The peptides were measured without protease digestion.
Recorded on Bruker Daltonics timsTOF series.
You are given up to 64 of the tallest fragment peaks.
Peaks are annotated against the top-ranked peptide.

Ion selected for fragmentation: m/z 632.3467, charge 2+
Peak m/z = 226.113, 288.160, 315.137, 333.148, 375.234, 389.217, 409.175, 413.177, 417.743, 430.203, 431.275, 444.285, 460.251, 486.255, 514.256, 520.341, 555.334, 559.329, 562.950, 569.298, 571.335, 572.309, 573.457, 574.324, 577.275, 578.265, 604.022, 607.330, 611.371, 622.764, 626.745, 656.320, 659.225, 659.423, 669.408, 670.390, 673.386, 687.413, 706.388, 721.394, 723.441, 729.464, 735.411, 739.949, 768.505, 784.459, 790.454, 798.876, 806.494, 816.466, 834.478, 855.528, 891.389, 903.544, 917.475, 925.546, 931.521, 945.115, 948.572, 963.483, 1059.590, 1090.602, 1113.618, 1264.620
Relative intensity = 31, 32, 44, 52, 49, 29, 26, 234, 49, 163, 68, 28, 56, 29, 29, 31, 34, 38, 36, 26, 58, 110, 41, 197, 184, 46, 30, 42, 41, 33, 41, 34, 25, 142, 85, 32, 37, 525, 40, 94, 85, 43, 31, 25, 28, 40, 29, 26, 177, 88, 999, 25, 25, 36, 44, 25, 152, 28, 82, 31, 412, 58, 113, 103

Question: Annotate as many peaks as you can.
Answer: {"333.148": "y2 +QW", "430.203": "y3 +P", "577.275": "y4 +F", "375.234": "b3 +KVF", "574.324": "b5 +AQ", "687.413": "b6 +I", "834.478": "b7 +F", "417.743": "b7 2+", "931.521": "b8 +P", "1059.590": "b9 +Q", "315.137": "y2-H2O", "413.177": "y3-NH3", "669.408": "b6-H2O", "670.390": "b6-NH3", "816.466": "b7-H2O", "659.423": "a6", "806.494": "a7", "903.544": "a8", "226.113": "internal-PQ", "389.217": "internal-QIF", "460.251": "internal-FAQI"}

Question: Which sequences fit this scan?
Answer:
1) KVFAQIFPQW - 99%

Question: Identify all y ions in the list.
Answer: y2, y3 and y4.

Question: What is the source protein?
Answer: Protein mono-ADP-ribosyltransferase PARP9 (PARP9, Q8IXQ6), residues 28 to 37.

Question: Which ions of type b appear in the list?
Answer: b3, b5, b6, b7, b8 and b9.

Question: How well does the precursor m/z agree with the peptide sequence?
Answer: The m/z should be 632.3479 in theory, so the error is -1.8 ppm.